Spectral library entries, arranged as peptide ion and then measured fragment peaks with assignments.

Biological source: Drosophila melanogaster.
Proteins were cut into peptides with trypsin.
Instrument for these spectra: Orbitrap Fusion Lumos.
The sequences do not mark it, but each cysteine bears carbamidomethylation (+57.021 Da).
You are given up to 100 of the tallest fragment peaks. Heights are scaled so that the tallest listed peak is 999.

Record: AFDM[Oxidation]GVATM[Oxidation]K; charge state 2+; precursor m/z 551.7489
110.071: 64
120.080: 297 <imm F>
129.101: 136 <y1-H2O>
136.076: 143
147.111: 137 <y1>
158.128: 86
171.966: 83
175.118: 98
191.117: 879 <a2>
219.113: 227 <b2>
221.083: 333
239.094: 275
242.114: 115
295.097: 150
334.136: 224 <b3>
359.212: 275
370.122: 286
395.193: 218 <y3>
402.236: 129 <y4-CH4SO>
410.668: 122
466.235: 579 <y4>
484.240: 178
502.282: 187
515.292: 202
532.756: 191
542.786: 256
558.327: 308 <y6-CH4SO>
559.317: 206
565.286: 227
602.327: 608
622.325: 777 <y6>
705.365: 227 <y7-CH4SO>
731.367: 707
769.369: 480 <y7>
820.388: 999 <y8-CH4SO>
844.439: 236
884.387: 891 <y8>
Chance of being right: 0.99